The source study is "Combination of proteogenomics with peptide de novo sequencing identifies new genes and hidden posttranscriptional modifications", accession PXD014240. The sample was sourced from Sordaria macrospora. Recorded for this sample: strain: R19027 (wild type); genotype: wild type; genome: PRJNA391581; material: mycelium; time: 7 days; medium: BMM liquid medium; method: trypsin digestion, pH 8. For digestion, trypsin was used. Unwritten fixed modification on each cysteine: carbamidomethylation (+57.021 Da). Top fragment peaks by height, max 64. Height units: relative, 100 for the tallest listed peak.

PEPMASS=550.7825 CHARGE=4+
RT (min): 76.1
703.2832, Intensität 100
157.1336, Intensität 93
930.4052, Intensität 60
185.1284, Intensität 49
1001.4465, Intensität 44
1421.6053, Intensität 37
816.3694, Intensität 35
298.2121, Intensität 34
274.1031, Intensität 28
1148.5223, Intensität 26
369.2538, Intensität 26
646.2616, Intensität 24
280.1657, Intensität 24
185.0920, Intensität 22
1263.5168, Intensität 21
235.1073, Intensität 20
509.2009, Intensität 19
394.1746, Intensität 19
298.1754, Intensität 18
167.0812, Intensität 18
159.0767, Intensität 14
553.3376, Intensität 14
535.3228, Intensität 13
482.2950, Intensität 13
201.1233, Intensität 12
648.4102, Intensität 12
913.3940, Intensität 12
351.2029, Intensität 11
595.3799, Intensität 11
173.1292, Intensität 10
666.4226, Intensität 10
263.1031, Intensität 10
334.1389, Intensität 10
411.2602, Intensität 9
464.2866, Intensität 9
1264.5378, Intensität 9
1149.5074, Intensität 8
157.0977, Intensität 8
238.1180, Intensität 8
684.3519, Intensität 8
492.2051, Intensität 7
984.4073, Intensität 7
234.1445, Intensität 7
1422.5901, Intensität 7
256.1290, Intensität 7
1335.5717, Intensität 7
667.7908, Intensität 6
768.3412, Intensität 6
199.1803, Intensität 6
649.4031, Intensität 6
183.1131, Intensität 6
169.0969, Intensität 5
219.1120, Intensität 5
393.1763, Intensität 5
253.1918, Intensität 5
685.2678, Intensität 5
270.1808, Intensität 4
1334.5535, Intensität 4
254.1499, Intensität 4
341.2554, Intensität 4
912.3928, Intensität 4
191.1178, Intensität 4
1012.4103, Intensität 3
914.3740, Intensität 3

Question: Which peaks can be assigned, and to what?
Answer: 234.1445 -> y2, 394.1746 -> y3, 509.2009 -> y4, 646.2616 -> y5, 703.2832 -> y6, 816.3694 -> y7, 930.4052 -> y8, 1001.4465 -> y9, 1148.5223 -> y10, 1334.5535 -> y12, 667.7908 -> y12^2+, 1421.6053 -> y13, 185.1284 -> b2, 298.2121 -> b3, 369.2538 -> b4, 553.3376 -> b6, 666.4226 -> b7, 685.2678 -> y6-18, 912.3928 -> y8-18, 913.3940 -> y8-17, 984.4073 -> y9-17, 535.3228 -> b6-18, 648.4102 -> b7-18, 157.1336 -> a2, 341.2554 -> a4, 157.0977 -> int(PS-28), 159.0767 -> int(SA), 167.0812 -> int(PS-18), 169.0969 -> int(AP), 173.1292 -> int(SI-28), 183.1131 -> int(SI-18), 185.0920 -> int(PS), 191.1178 -> int(FA-28), 201.1233 -> int(SI), 219.1120 -> int(FA), 235.1073 -> int(DF-28), 238.1180 -> int(APS-18), 256.1290 -> int(APS), 263.1031 -> int(DF), 274.1031 -> int(SAD), 280.1657 -> int(PSI-18), 298.1754 -> int(PSI), 334.1389 -> int(ADF), 411.2602 -> int(PSIL)

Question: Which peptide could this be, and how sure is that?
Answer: AIIAPSILSADFANLGHDCSK
Match probability: 99%

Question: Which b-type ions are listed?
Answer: b2, b3, b4, b6 and b7.

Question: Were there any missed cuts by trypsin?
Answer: Missed sites: 0.